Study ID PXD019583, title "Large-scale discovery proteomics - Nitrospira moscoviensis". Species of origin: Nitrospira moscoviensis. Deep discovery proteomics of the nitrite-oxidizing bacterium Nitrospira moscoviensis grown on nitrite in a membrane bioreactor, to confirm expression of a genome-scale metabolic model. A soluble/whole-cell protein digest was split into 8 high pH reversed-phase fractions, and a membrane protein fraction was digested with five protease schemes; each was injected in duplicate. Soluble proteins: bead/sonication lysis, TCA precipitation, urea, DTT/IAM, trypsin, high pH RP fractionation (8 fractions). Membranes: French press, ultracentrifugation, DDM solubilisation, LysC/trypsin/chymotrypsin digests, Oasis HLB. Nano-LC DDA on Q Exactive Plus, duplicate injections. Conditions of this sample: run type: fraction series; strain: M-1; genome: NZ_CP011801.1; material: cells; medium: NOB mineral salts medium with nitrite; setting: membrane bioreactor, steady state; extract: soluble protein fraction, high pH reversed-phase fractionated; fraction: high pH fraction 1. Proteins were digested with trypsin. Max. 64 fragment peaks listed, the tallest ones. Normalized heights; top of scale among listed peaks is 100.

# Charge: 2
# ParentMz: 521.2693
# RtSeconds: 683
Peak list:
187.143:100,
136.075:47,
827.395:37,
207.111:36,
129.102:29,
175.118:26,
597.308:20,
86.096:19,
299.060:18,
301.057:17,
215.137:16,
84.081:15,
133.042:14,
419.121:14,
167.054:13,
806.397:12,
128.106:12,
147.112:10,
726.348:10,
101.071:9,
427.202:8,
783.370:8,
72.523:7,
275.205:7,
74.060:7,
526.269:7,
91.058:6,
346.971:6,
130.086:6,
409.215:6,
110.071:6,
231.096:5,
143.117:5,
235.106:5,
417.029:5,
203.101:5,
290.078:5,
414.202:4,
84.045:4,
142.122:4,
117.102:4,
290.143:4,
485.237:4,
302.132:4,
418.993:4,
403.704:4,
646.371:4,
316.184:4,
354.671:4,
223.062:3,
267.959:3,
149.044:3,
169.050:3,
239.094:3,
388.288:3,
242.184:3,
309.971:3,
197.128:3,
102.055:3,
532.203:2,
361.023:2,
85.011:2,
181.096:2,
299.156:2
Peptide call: TITEAVHDR
Estimated confidence: 99%
Modified residues: none; Molecular formula: C43H72N14O16; Theoretical neutral mass: 1040.5251 Da; Share of listed intensity explained: 45%; Bond coverage: 7 of 8; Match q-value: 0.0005; Protein match: N-ethylmaleimide reductase (nemA, A0A0K2G676); Precursor neutral mass: 1040.524 Da; Stretches of unproven order: T1-I2
Marked peaks:
74.06,a1
84.05,imm. E-H2O
86.10,imm. L/I
102.06,imm. E
110.07,imm. H
175.12,y1
187.14,a2
197.13,b2-H2O
203.10,TE-CO internal
215.14,b2
231.10,TE internal
290.14,y2
299.16,y5 2+
302.13,TEA internal
316.18,b3
354.67,y6-H2O 2+
414.20,y7 2+
427.20,y3
526.27,y4
597.31,y5
726.35,y6
827.40,y7